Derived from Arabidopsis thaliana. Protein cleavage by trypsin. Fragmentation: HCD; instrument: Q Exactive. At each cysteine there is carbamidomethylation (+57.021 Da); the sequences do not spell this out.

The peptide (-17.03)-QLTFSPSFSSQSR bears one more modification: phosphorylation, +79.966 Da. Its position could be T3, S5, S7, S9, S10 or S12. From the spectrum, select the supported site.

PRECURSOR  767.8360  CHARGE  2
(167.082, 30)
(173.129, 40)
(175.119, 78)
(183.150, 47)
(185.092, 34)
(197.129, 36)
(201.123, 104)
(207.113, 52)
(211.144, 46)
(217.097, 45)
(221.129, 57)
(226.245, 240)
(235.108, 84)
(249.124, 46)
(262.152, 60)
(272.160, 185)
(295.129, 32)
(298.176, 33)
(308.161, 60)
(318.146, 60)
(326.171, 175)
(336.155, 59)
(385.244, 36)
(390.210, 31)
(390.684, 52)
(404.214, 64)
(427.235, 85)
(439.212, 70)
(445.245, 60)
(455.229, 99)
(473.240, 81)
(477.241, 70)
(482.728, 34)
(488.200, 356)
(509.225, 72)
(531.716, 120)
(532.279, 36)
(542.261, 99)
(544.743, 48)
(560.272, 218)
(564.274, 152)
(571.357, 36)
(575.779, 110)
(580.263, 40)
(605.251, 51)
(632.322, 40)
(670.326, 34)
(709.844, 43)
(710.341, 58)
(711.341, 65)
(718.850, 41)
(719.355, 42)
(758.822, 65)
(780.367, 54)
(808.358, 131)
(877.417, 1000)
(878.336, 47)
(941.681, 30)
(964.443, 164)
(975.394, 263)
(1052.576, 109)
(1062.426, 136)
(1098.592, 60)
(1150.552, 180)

It is S7, and not S5, that fits y8++ at 488.200, b5 at 560.272 and y8 at 975.394. S7 fits y5 at 564.274 and y6 at 711.341; the alternative, S9, fails to. The fragment evidence, y4 at 477.241, y5 at 564.274 and y6 at 711.341, agrees with S7 but not with S10. S7 is the site: (-17.03)-QLTFSPS(+79.97)FSSQSR.

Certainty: very strong, 99%
Peaks accounted for: 167.082 is internal-SP-H2O; 175.119 is y1; 185.092 is internal-SP; 197.129 is a2; 207.113 is b2-H2O; 217.097 is internal-FS-H2O; 221.129 is internal-TF-CO; 235.108 is internal-FS; 249.124 is internal-TF; 262.152 is y2; 298.176 is a3; 308.161 is b3-H2O; 318.146 is internal-TFS-H2O; 326.171 is b3; 336.155 is internal-TFS; 390.210 is y3; 390.684 is y7-H3PO4++; 439.212 is y8-H3PO4++; 445.245 is a4; 455.229 is b4-H2O; 473.240 is b4; 477.241 is y4; 482.728 is y9-H3PO4++; 488.200 is y8++; 531.716 is y9++; 532.279 is a5; 542.261 is b5-H2O; 560.272 is b5; 564.274 is y5; 605.251 is y10++; 711.341 is y6; 718.850 is precursor-H3PO4++; 719.355 is precursor-H3PO4++ isotope; 758.822 is precursor-H2O++; 780.367 is y7-H3PO4; 877.417 is y8-H3PO4; 878.336 is y7; 964.443 is y9-H3PO4; 975.394 is y8; 1062.426 is y9